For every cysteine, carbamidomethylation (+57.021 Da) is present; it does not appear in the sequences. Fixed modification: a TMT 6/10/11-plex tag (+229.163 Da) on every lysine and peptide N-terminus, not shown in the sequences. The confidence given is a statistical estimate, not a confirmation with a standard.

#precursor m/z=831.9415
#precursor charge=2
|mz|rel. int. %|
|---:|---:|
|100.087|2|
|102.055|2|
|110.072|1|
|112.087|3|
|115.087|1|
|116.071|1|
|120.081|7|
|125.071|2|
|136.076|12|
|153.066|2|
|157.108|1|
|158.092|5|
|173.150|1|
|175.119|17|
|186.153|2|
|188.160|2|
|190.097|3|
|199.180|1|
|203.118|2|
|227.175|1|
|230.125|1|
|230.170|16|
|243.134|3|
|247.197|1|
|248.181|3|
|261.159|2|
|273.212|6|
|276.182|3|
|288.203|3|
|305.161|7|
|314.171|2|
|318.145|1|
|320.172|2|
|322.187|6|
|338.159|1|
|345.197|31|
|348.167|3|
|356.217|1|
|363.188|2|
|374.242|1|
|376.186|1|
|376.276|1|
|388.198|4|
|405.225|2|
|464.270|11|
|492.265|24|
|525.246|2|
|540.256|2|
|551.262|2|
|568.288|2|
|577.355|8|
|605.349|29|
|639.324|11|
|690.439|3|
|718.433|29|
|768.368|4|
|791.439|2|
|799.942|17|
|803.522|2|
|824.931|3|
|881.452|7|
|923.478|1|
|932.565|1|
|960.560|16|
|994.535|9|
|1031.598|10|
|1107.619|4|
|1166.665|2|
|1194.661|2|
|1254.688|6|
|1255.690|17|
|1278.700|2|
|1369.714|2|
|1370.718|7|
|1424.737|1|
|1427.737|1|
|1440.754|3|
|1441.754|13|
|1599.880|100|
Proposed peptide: DFIIIEAYM[+15.9949]FR (confidence 99%)
Modified residues: oxidation on M9
Precursor error: -0.3 ppm
Matched intensity: 60%
Bonds covered: 9 of 10
Protein match: HTH-type transcriptional regulator SarS (sarS, Q7A2Y8)
Residues: 11-21
Taxon: Staphylococcus aureus
What each peak is: [(175.119, "y1"), (322.187, "y2"), (345.197, "b1"), (492.265, "b2"), (605.349, "b3"), (718.433, "b4"), (960.560, "b6"), (1031.598, "b7"), (1194.661, "b8"), (157.108, "y1-H2O"), (158.092, "y1-NH3"), (305.161, "y2-NH3"), (405.225, "y3-CH4SO"), (568.288, "y4-CH4SO"), (639.324, "y5-CH4SO"), (768.368, "y6-CH4SO"), (881.452, "y7-CH4SO"), (994.535, "y8-CH4SO"), (1107.619, "y9-CH4SO"), (1254.688, "y10-CH4SO"), (464.270, "a2"), (577.355, "a3"), (690.439, "a4"), (932.565, "a6"), (1166.665, "a8"), (799.942, "parent-CH4SO^2"), (199.180, "int II-CO"), (227.175, "int II"), (243.134, "int IE"), (261.159, "int FI"), (314.171, "int IEA"), (356.217, "int IIE"), (374.242, "int FII"), (102.055, "immonium E"), (112.087, "immonium R-NH3"), (120.081, "immonium F"), (136.076, "immonium Y"), (230.170, "tag ion")]

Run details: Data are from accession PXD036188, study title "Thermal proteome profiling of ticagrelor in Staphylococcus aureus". Organism of origin: Staphylococcus aureus. Sample conditions: tmt mix: ticagrelor doses and temperatures (2D thermal proteome profiling). Proteins were proteolysed with trypsin. Spectrometer: Q Exactive.